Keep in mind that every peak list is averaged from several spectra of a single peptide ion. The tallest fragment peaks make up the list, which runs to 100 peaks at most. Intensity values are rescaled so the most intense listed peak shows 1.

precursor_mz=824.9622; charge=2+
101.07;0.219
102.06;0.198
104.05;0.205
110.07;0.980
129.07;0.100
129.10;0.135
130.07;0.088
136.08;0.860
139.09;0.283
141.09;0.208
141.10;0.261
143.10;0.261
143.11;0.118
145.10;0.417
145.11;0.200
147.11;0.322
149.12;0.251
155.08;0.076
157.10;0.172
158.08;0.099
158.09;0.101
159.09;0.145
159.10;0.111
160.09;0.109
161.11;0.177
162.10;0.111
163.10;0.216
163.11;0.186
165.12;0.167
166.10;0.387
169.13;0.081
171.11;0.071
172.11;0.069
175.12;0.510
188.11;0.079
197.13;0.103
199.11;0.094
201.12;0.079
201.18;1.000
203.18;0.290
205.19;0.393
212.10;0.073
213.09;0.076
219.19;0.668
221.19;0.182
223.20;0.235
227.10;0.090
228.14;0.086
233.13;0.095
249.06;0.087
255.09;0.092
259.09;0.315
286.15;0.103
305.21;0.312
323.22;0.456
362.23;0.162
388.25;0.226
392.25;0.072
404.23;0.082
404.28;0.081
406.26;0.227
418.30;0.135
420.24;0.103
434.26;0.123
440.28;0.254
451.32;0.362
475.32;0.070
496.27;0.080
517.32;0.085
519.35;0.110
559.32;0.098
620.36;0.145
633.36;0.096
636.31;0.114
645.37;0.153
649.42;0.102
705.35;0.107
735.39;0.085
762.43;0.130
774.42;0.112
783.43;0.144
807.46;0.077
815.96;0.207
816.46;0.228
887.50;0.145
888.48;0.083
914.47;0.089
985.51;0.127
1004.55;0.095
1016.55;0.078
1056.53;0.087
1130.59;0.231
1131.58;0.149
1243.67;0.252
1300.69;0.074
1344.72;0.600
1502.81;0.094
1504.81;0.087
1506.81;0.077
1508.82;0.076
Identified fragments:
y1: 175.12
y4: 404.23
y5: 517.32
y6: 645.37
y7: 774.42
y8: 887.50
y9: 1016.55
y10: 1130.59
y11: 1243.67
b1: 406.26
b2: 519.35
b4: 762.43
b6: 1004.55
y1-NH3: 158.09
y3-NH3: 286.15
p-H2O++: 815.96
p-NH3++: 816.46
Q immonium: 101.07
E immonium: 102.06
whole tag: 305.21
y10 isotope: 1131.58
Proposed sequence: [iTRAQ8plex]-TLNELEQLTGAR
How sure: probable
PTMs: an iTRAQ 8-plex tag on the N-terminus | Chemical formula: C63[13C]7H121N20[15N]O24 | Share of listed intensity explained: 19% | Cleavages seen: 9 of 11 | From protein: Uncharacterized HTH-type transcriptional regulator YdcI (ydcI, P77171) | Order taken from the database: T9-A11

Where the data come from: Derived from Escherichia coli. Precursor fragmentation: HCD.